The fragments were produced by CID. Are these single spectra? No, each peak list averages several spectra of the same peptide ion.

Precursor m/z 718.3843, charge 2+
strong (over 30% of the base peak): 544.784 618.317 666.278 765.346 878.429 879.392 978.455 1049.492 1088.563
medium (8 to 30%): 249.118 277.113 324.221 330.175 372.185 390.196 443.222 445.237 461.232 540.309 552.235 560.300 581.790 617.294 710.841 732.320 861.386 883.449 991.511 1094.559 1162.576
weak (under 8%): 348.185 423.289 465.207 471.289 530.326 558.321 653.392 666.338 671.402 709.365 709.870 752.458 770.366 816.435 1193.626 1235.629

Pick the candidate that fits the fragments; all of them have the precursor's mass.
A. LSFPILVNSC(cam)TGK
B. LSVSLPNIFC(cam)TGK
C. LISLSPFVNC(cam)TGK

LSFPILVNSC(cam)TGK (A). The b and y ions that match come to 14 for A, 3 for B and 1 for C.

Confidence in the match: secure, 99%
Fragment ions: 324.221 (int(PIL)), 330.175 (b3-H2O), 348.185 (b3), 423.289 (int(PILV)), 445.237 (b4), 465.207 (y4), 471.289 (int(FPIL)), 530.326 (a5), 540.309 (b5-H2O), 544.784 (y10 2+), 552.235 (y5), 558.321 (b5), 618.317 (y11 2+), 653.392 (b6-H2O), 666.278 (y6), 671.402 (b6), 709.365 (prec-H2O 2+), 709.870 (prec-H2O 2+ iso1), 752.458 (b7-H2O), 765.346 (y7), 878.429 (y8), 991.511 (y9), 1088.563 (y10), 1235.629 (y11)